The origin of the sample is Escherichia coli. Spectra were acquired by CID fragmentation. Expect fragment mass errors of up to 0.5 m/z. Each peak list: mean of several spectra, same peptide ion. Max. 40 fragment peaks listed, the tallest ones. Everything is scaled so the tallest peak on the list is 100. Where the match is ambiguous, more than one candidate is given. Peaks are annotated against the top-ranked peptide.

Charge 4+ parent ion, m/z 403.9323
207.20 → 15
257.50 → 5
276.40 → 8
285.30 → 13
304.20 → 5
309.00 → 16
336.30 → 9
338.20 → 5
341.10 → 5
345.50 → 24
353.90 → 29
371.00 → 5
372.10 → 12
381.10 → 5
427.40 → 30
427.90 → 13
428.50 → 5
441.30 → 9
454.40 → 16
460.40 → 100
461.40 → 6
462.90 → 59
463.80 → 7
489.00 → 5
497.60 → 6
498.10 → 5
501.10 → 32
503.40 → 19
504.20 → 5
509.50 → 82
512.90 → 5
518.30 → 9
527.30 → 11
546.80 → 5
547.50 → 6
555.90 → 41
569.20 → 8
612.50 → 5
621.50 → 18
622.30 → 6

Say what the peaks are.
304.20: y2; 441.30: y3; 569.20: y4; 353.90: y5^2; 427.40: y6^2; 462.90: y7^2; 309.00: y7^3; 527.30: y8^2; 555.90: y9^2; 621.50: y10^2; 460.40: y11^3; 509.50: y12^3; 372.10: b3; 345.50: b6^2; 518.30: y8-H2O^2; 336.30: b6-H2O^2; 207.20: a2; 285.30: y4^2 or y6^3; 503.40: b4 or y12-H2O^3

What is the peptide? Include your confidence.
SFHMGEAFHQHER, high, 99%

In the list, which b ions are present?
b3 and b6.

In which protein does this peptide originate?
Alpha-D-glucose 1-phosphate phosphatase YihX (yihX, P0A8Y3), residues 37 to 49.

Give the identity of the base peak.
At m/z 460.40 the ion is y11^3, which denotes the last 11 residues (HMGEAFHQHER), charge 3+.